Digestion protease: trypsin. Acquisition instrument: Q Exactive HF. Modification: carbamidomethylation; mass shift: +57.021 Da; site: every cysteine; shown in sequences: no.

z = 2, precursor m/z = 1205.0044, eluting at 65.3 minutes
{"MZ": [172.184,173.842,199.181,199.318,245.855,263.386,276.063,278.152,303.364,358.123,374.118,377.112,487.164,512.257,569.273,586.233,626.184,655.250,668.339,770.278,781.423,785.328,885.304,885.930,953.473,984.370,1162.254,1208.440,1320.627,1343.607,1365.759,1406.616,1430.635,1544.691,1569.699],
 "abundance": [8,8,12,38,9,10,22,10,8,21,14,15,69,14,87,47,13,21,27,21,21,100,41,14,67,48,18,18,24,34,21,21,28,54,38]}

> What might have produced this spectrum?
1) CDTNTSWNSSSTDGDLVGSFMK (prob. 99%)

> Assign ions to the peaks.
b_2 (276.063) | y_2 (278.152) | b_3 (377.112) | y_4 (512.257) | y_5 (569.273) | y_6 (668.339) | y_7 (781.423) | y_9 (953.473) | y_13 (1343.607) | y_14 (1430.635) | y_15 (1544.691)